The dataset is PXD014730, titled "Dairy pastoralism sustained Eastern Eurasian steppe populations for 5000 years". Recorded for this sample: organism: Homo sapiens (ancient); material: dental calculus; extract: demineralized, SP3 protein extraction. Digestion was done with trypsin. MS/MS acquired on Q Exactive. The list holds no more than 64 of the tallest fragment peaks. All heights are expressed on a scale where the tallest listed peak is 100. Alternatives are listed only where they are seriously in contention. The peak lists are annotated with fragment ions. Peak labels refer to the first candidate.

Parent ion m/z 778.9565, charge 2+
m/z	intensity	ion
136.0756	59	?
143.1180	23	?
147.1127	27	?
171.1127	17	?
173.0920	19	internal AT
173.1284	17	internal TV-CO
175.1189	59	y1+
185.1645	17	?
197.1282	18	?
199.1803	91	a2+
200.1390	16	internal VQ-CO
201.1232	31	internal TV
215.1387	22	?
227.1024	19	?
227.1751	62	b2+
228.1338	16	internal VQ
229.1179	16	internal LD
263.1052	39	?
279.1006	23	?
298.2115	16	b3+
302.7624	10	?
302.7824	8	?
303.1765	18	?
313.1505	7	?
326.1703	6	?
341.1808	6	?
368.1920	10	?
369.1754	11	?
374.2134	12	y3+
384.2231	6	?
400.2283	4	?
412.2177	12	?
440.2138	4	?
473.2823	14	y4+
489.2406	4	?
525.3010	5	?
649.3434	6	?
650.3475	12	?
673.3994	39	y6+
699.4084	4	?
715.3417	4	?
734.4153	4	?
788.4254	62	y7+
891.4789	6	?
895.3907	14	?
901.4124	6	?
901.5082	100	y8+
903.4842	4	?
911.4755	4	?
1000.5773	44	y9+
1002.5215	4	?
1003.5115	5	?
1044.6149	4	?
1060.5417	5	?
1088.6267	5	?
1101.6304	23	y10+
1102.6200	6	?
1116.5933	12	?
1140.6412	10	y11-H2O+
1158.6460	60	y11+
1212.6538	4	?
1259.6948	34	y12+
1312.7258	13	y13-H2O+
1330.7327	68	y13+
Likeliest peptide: LIATGTVLDSIVQAR, confident
Modified residues: none
Formula: C68H121N19O22
Calculated mass: 1555.8934 Da
Matched intensity: 63%
Bond coverage: 11 of 14
Neutral mass: 1555.898 Da